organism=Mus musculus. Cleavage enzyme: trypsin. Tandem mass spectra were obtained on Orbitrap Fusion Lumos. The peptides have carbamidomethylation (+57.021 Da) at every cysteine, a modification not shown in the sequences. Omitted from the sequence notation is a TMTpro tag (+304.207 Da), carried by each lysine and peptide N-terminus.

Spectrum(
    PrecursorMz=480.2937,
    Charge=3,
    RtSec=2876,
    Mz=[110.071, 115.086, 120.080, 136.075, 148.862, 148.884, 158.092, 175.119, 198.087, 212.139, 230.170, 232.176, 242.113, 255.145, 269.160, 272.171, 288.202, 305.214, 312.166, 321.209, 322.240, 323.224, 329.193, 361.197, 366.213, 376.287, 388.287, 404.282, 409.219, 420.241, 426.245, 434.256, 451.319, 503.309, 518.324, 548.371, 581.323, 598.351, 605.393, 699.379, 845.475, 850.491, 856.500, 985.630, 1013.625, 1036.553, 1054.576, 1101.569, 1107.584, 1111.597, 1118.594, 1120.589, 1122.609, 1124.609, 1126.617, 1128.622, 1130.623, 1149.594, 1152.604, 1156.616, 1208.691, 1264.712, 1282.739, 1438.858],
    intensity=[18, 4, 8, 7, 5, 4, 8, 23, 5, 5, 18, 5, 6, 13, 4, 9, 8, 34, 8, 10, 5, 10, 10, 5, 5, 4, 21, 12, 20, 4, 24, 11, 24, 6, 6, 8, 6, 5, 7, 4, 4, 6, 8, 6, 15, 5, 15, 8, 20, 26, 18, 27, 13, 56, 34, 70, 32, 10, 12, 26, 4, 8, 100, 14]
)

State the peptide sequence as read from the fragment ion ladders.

Precursor: m/z 480.2937; charge: 3+; neutral mass: 1437.859 Da.

The y series goes from the C-terminus, and its starting value is water plus a proton (19.018):
y1 175.119: +156.101 = R
y2 272.171: +97.052 = P
y3 329.193: +57.022 = G
y4 426.245: +97.052 = P
Interval from the last y ion to the full peptide (MH+): 1012.62 = a gap (residues unknown)

Reading from the N-terminal end, the b series starts at a proton (1.007):
b1 434.256: +433.249 = E with the terminal +304.21
b2 581.323: +147.067 = F
b3 1013.625: +432.302 = K(+304.21)

Result: EFKPGPR, 1437.859 Da (calculated).

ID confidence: firm
Peak assignments: immonium F (120.080), y1-17 (158.092), y1 (175.119), y2-17 (255.145), y2 (272.171), intact tag (305.214), y3-17 (312.166), y3 (329.193), y4-17 (409.219), y4 (426.245), b1 (434.256), y6^2 (503.309), b2 (581.323), a3 (985.630), b3 (1013.625), precursor (1438.858)